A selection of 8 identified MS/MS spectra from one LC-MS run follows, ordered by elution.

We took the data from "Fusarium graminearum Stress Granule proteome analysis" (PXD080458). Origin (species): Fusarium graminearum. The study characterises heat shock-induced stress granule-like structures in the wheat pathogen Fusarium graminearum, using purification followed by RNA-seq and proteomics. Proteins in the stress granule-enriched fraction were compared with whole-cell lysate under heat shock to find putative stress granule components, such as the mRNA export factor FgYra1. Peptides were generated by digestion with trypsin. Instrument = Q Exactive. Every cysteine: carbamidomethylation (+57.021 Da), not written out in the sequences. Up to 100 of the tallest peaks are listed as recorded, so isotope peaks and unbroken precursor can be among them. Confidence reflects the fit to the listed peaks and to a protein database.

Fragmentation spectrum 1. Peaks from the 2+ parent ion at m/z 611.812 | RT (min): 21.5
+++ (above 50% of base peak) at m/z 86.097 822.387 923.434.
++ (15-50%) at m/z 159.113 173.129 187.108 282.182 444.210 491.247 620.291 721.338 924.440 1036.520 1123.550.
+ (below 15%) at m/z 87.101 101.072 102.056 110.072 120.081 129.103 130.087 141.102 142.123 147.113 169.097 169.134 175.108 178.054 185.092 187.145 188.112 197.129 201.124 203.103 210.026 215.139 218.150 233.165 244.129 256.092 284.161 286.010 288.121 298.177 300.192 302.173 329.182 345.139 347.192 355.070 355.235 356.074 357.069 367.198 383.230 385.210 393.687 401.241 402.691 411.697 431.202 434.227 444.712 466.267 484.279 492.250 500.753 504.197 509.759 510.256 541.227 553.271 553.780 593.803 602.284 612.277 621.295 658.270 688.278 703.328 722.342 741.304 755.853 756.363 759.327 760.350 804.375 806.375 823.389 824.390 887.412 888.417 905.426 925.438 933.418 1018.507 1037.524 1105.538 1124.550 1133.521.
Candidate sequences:
1) VSLTTTEGSEAK | confident, 99%
PTMs: none
Bonds covered: 11 of 11
Protein: Ribophorin II C-terminal domain-containing protein (FUG_LOCUS392070, A0A4E9E309)
Measured neutral mass: 1221.609 Da
Fragment assignments: 147.113 y1 +K, 218.150 y2 +A, 347.192 y3 +E, 434.227 y4 +S, 491.247 y5 +G, 620.291 y6 +E, 721.338 y7 +T, 822.387 y8 +T, 411.697 y8^2+, 923.434 y9 +T, 1036.520 y10 +L, 1123.550 y11 +S, 187.108 b2 +VS, 300.192 b3 +L, 401.241 b4 +T, 129.103 y1-H2O, 130.087 y1-NH3, 201.124 y2-NH3, 329.182 y3-H2O, 602.284 y6-H2O, 703.328 y7-H2O, 804.375 y8-H2O, 402.691 y8-H2O^2+, 905.426 y9-H2O, 1018.507 y10-H2O, 509.759 y10-H2O^2+, 1105.538 y11-H2O, 553.271 y11-H2O^2+, 169.097 b2-H2O, 282.182 b3-H2O, 383.230 b4-H2O, 484.279 b5-H2O, 159.113 a2, 175.108 internal-TT-CO, 185.092 internal-TT-H2O, 187.145 internal-LT-CO, 197.129 internal-LT-H2O, 203.103 internal-TT, 215.139 internal-LT, 284.161 internal-SLT-H2O, 288.121 internal-TEG, 302.173 internal-SLT, 345.139 internal-GSEA, 86.097 imm. L/I, 102.056 imm. E, 87.101 imm. L/I isotope, 188.112 b2 isotope, 492.250 y5 isotope, 510.256 y10-H2O^2+ isotope, 621.295 y6 isotope, 722.342 y7 isotope, 823.389 y8 isotope, 824.390 y8 2nd isotope, 924.440 y9 isotope, 925.438 y9 2nd isotope, 1037.524 y10 isotope, 1124.550 y11 isotope

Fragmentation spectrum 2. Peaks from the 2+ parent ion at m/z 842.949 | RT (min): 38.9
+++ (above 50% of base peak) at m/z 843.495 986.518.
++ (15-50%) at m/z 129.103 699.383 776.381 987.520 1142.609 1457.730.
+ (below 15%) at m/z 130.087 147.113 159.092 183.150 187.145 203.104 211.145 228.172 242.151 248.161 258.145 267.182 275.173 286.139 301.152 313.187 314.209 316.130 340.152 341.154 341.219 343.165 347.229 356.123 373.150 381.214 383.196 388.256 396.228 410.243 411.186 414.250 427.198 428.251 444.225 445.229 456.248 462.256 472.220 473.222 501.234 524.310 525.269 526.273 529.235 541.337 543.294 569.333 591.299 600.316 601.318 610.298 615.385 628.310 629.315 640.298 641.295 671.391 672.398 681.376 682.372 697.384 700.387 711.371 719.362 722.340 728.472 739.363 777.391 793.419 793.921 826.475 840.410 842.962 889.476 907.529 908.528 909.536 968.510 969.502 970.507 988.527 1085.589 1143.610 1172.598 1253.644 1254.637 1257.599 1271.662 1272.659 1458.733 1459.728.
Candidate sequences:
1) VKWEGVPIGQEDVTK | confident, 99%
PTMs: none
Bonds covered: 14 of 14
Measured neutral mass: 1683.883 Da
Fragment assignments: 147.113 y1 +K, 248.161 y2 +T, 347.229 y3 +V, 462.256 y4 +D, 591.299 y5 +E, 719.362 y6 +Q, 776.381 y7 +G, 889.476 y8 +I, 986.518 y9 +P, 1085.589 y10 +V, 1142.609 y11 +G, 1271.662 y12 +E, 1457.730 y13 +W, 793.419 y14^2+ +K, 228.172 b2 +VK, 414.250 b3 +W, 543.294 b4 +E, 600.316 b5 +G, 699.383 b6 +V, 129.103 y1-H2O, 130.087 y1-NH3, 968.510 y9-H2O, 969.502 y9-NH3, 1253.644 y12-H2O, 211.145 b2-NH3, 681.376 b6-H2O, 671.391 a6, 286.139 internal-EGV, 316.130 internal-WE, 373.150 internal-WEG, 383.196 internal-EGVP, 396.228 internal-PIGQ, 444.225 internal-KWE, 472.220 internal-WEGV, 525.269 internal-PIGQE, 640.298 internal-PIGQED, 159.092 imm. W, 445.229 internal-KWE isotope, 473.222 internal-WEGV isotope, 526.273 internal-PIGQE isotope, 601.318 b5 isotope, 641.295 internal-PIGQED isotope, 672.398 a6 isotope, 700.387 b6 isotope, 777.391 y7 isotope, 793.921 y14^2+ isotope, 970.507 y9-NH3 isotope, 987.520 y9 isotope, 988.527 y9 2nd isotope, 1143.610 y11 isotope, 1254.637 y12-H2O isotope, 1272.659 y12 isotope, 1458.733 y13 isotope, 1459.728 y13 2nd isotope

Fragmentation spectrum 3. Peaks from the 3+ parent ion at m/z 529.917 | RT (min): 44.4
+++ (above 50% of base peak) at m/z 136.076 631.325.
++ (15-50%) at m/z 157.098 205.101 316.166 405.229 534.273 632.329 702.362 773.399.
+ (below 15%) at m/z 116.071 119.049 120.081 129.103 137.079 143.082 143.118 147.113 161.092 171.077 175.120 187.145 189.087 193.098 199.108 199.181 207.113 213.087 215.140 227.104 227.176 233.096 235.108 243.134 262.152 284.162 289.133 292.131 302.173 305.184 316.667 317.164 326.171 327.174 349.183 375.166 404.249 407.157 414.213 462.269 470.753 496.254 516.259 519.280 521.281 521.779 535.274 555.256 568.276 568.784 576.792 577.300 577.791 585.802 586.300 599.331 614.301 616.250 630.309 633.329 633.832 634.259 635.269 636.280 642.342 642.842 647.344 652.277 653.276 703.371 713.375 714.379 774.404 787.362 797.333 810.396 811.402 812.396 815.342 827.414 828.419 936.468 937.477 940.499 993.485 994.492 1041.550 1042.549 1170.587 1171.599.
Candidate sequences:
1) TMAGSFGYAAPEVMR | confident, 99%
PTMs: none
Bonds covered: 10 of 14
Protein: calcium/calmodulin-dependent protein kinase (FUG_LOCUS477335, A0A4E9EI19)
Measured neutral mass: 1586.729 Da
Fragment assignments: 175.120 y1 +R, 405.229 y3 +VM, 534.273 y4 +E, 631.325 y5 +P, 316.166 y5^2+, 702.362 y6 +A, 773.399 y7 +A, 936.468 y8 +Y, 993.485 y9 +G, 614.301 y11^2+ +SF, 233.096 b2 +TM, 652.277 b7, 815.342 b8 +Y, 289.133 y2-NH3, 516.259 y4-H2O, 797.333 b8-H2O, 205.101 a2, 143.082 internal-AA, 199.108 internal-PE-CO, 207.113 internal-SF-CO, 227.104 internal-PE, 235.108 internal-SF, 292.131 internal-GSF, 326.171 internal-PEV, 120.081 imm. F, 136.076 imm. Y, 137.079 imm. Y isotope, 316.667 y5^2+ isotope, 327.174 internal-PEV isotope, 535.274 y4 isotope, 632.329 y5 isotope, 633.329 y5 2nd isotope, 653.276 b7 isotope, 703.371 y6 isotope, 774.404 y7 isotope, 937.477 y8 isotope, 994.492 y9 isotope
Likely interfering peptide: GINSSFAVYQDVTGK [z=3] - 147.113 y1, 305.184 y3, 404.249 y4, 519.280 y5, 810.396 y7

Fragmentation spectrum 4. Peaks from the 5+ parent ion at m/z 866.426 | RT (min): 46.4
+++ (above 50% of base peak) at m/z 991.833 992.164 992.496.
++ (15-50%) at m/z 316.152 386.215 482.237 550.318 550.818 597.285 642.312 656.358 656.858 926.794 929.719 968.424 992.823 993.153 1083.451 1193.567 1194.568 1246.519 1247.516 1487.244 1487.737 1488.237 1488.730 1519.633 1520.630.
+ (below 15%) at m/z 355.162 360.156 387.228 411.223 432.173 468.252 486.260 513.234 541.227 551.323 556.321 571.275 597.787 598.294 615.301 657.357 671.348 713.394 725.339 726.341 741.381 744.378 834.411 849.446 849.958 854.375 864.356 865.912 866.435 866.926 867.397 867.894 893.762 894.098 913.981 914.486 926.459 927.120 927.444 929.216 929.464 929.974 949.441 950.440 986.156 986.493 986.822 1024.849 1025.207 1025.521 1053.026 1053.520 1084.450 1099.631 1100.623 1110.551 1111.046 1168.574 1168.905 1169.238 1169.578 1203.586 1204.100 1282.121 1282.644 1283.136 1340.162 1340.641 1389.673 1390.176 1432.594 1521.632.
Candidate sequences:
1) TVDVAEPLSGSEAVPVVDASGKDYDESWIPDHHINRPVAR | probable, 90%
PTMs: none
Bonds covered: 14 of 39
Protein: Uncharacterized protein (FUG_LOCUS343162, A0A2H3HU43)
Measured neutral mass: 4327.094 Da
Fragment assignments: 1099.631 y9, 550.318 y9^2+, 656.358 y11^2+ +PD, 849.446 y14^2+ +SWI, 913.981 y15^2+ +E, 1053.026 y17^2+ +YD, 1110.551 y18^2+ +D, 1282.121 y22^2+, 926.459 y24^3+ +VD, 1487.244 y26^2+ +PV, 991.833 y26^3+, 1024.849 y27^3+ +V, 1168.574 y32^3+, 316.152 b3 +TVD, 486.260 b5 +VA, 615.301 b6 +E, 468.252 b5-H2O, 597.285 b6-H2O, 866.435 parent^5+, 411.223 internal-AEPL, 571.275 internal-PLSGSE, 550.818 y9^2+ isotope, 551.323 y9^2+ 2nd isotope, 598.294 b6-H2O isotope, 656.858 y11^2+ isotope, 657.357 y11^2+ 2nd isotope, 914.486 y15^2+ isotope, 926.794 y24^3+ isotope, 927.120 y24^3+ 2nd isotope, 992.164 y26^3+ isotope, 992.496 y26^3+ 2nd isotope, 992.823 y26^3+ 3rd isotope, 1053.520 y17^2+ isotope, 1111.046 y18^2+ isotope, 1168.905 y32^3+ isotope, 1169.238 y32^3+ 2nd isotope, 1169.578 y32^3+ 3rd isotope, 1487.737 y26^2+ isotope, 1488.237 y26^2+ 2nd isotope, 1488.730 y26^2+ 3rd isotope

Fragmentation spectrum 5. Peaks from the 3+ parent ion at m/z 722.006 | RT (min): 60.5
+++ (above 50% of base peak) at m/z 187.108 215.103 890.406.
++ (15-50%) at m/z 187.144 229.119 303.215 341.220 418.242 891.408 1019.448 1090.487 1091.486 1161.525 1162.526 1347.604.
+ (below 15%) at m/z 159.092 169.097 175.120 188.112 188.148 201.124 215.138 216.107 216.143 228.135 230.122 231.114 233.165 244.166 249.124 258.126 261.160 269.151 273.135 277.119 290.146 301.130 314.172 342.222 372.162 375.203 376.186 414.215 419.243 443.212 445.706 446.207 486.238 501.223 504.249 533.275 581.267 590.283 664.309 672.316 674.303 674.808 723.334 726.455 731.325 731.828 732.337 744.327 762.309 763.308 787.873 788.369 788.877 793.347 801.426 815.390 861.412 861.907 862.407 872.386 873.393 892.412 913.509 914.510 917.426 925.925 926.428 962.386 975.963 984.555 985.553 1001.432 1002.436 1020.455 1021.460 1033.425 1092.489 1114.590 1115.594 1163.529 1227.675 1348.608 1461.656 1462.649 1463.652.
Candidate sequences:
1) DVVEFLNWAAEPEMDDRK | confident, 99%
PTMs: none
Bonds covered: 15 of 17
Protein: quinol--cytochrome-c reductase (FUG_LOCUS145488, A0A4E9DXK9)
Measured neutral mass: 2162.996 Da
Fragment assignments: 303.215 y2 +RK, 418.242 y3 +D, 533.275 y4 +D, 664.309 y5 +M, 793.347 y6 +E, 890.406 y7 +P, 445.706 y7^2+, 1019.448 y8 +E, 1090.487 y9 +A, 1161.525 y10 +A, 581.267 y10^2+, 1347.604 y11 +W, 674.303 y11^2+, 1461.656 y12 +N, 731.325 y12^2+, 787.873 y13^2+ +L, 861.412 y14^2+ +F, 925.925 y15^2+ +E, 215.103 b2 +DV, 314.172 b3 +V, 443.212 b4 +E, 590.283 b5 +F, 1001.432 y8-H2O, 501.223 y8-H2O^2+, 187.108 a2, 201.124 internal-VE-CO, 228.135 internal-LN, 229.119 internal-VE, 233.165 internal-FL-CO, 249.124 internal-EF-CO, 258.126 internal-WA, 261.160 internal-FL, 273.135 internal-NW-CO, 277.119 internal-EF, 301.130 internal-NW, 375.203 internal-FLN, 376.186 internal-VEF, 414.215 internal-LNW, 504.249 internal-EFLN, 159.092 imm. W, 188.112 a2 isotope, 216.107 b2 isotope, 230.122 internal-VE isotope, 419.243 y3 isotope, 446.207 y7^2+ isotope, 674.808 y11^2+ isotope, 731.828 y12^2+ isotope, 788.369 y13^2+ isotope, 788.877 y13^2+ 2nd isotope, 861.907 y14^2+ isotope, 862.407 y14^2+ 2nd isotope, 891.408 y7 isotope, 892.412 y7 2nd isotope, 926.428 y15^2+ isotope, 1002.436 y8-H2O isotope, 1020.455 y8 isotope, 1021.460 y8 2nd isotope, 1091.486 y9 isotope, 1092.489 y9 2nd isotope, 1162.526 y10 isotope, 1163.529 y10 2nd isotope, 1348.608 y11 isotope, 1462.649 y12 isotope, 1463.652 y12 2nd isotope

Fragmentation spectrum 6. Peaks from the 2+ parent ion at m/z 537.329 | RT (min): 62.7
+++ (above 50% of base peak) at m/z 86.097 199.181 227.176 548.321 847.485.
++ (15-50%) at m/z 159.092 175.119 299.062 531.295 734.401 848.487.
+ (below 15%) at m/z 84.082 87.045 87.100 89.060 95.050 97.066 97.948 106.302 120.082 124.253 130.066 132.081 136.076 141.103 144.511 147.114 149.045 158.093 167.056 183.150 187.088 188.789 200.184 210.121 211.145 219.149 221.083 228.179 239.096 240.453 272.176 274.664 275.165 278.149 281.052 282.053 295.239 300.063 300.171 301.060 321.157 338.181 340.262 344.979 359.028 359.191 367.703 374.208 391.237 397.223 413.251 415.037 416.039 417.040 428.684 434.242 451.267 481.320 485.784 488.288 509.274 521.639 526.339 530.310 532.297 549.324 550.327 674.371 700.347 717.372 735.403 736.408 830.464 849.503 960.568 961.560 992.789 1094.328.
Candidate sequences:
1) LILWPLYR | confident, 99%
PTMs: none
Bonds covered: 7 of 7
Protein: Mitochondrial import inner membrane translocase subunit TIM50 (TIM50, Q4I099)
Measured neutral mass: 1072.643 Da
Fragment assignments: 175.119 y1 +R, 338.181 y2 +Y, 451.267 y3 +L, 548.321 y4 +P, 274.664 y4^2+, 734.401 y5 +W, 367.703 y5^2+, 847.485 y6 +L, 960.568 y7 +I, 227.176 b2 +LI, 340.262 b3 +L, 526.339 b4 +W, 158.093 y1-NH3, 321.157 y2-NH3, 434.242 y3-NH3, 530.310 y4-H2O, 531.295 y4-NH3, 717.372 y5-NH3, 359.191 y5-NH3^2+, 830.464 y6-NH3, 199.181 a2, 183.150 internal-PL-CO, 211.145 internal-PL, 272.176 internal-LW-CO, 300.171 internal-LW, 374.208 internal-PLY, 397.223 internal-LWP, 86.097 imm. L/I, 136.076 imm. Y, 159.092 imm. W, 87.100 imm. L/I isotope, 200.184 a2 isotope, 228.179 b2 isotope, 275.165 y4^2+ isotope, 532.297 y4-NH3 isotope, 549.324 y4 isotope, 550.327 y4 2nd isotope, 735.403 y5 isotope, 736.408 y5 2nd isotope, 848.487 y6 isotope

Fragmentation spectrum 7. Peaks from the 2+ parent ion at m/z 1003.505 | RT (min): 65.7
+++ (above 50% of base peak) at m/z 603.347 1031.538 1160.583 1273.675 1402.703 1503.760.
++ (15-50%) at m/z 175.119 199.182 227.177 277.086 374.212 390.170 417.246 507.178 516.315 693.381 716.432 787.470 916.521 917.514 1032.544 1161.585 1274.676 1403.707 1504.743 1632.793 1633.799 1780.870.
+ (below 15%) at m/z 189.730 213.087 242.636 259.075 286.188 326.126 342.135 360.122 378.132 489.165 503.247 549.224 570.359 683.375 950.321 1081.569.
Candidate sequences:
1) LLM[+15.9949]ETELEDEALSVLER | confident, 99%
PTMs: oxidation on M3
Bonds covered: 14 of 16
Protein: Uncharacterized protein (FUG_LOCUS257747, A0A2H3G442)
Measured neutral mass: 2004.995 Da
Fragment assignments: 175.119 y1 +R, 417.246 y3 +LE, 516.315 y4 +V, 603.347 y5 +S, 716.432 y6 +L, 787.470 y7 +A, 916.521 y8 +E, 1031.538 y9 +D, 1160.583 y10 +E, 1273.675 y11 +L, 1402.703 y12 +E, 1503.760 y13 +T, 1632.793 y14 +E, 227.177 b2 +LL, 374.212 b3 +M[+15.9949], 199.182 a2, 259.075 internal-M[+15.9949]E-H2O, 277.086 internal-M[+15.9949]E, 360.122 internal-M[+15.9949]ET-H2O, 378.132 internal-M[+15.9949]ET, 390.170 internal-LM[+15.9949]E, 507.178 internal-M[+15.9949]ETE, 1032.544 y9 isotope, 1161.585 y10 isotope, 1274.676 y11 isotope, 1403.707 y12 isotope, 1633.799 y14 isotope

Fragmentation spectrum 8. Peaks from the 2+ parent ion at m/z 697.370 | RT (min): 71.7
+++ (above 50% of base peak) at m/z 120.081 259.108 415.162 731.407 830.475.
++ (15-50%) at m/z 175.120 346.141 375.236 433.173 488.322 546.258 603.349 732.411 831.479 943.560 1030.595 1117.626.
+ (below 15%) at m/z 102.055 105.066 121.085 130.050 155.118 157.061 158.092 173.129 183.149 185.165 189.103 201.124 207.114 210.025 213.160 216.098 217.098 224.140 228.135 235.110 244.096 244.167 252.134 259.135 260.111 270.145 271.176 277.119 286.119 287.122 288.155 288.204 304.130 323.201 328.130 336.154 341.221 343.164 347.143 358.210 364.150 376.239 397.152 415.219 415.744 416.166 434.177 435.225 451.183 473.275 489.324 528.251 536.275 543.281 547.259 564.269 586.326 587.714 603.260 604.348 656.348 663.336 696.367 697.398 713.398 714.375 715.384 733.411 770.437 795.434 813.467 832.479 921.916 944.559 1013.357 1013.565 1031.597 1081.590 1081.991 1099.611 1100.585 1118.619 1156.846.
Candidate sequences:
1) [+42.0106]-SFSSLVQDLSLR | confident, 99%
PTMs: acetylation on the N-terminus
Bonds covered: 11 of 11
Protein: Delta-aminolevulinic acid dehydratase (FUG_LOCUS35223, A0A2H3FJM3)
Measured neutral mass: 1392.725 Da
Fragment assignments: 175.120 y1 +R, 288.204 y2 +L, 375.236 y3 +S, 488.322 y4 +L, 603.349 y5 +D, 731.407 y6 +Q, 830.475 y7 +V, 415.744 y7^2+, 943.560 y8 +L, 1030.595 y9 +S, 1117.626 y10 +S, 130.050 b1 +[+42.0106]-S, 277.119 b2 +F, 364.150 b3 +S, 451.183 b4 +S, 564.269 b5 +L, 663.336 b6 +V, 158.092 y1-NH3, 271.176 y2-NH3, 358.210 y3-NH3, 586.326 y5-NH3, 713.398 y6-H2O, 714.375 y6-NH3, 1013.565 y9-NH3, 1099.611 y10-H2O, 259.108 b2-H2O, 346.141 b3-H2O, 433.173 b4-H2O, 546.258 b5-H2O, 102.055 a1, 336.154 a3, 536.275 a5, 173.129 internal-SL-CO, 185.165 internal-LV-CO, 201.124 internal-SL, 207.114 internal-FS-CO, 213.160 internal-LV, 216.098 internal-QD-CO, 217.098 internal-FS-H2O, 228.135 internal-VQ, 235.110 internal-FS, 244.096 internal-QD, 270.145 internal-SSL-H2O, 288.155 internal-SSL, 341.221 internal-LVQ, 343.164 internal-VQD, 435.225 internal-FSSL, 120.081 imm. F, 121.085 imm. F isotope, 260.111 b2-H2O isotope, 347.143 b3-H2O isotope, 376.239 y3 isotope, 434.177 b4-H2O isotope, 489.324 y4 isotope, 547.259 b5-H2O isotope, 604.348 y5 isotope, 715.384 y6-NH3 isotope, 732.411 y6 isotope, 733.411 y6 2nd isotope, 831.479 y7 isotope, 832.479 y7 2nd isotope, 944.559 y8 isotope, 1031.597 y9 isotope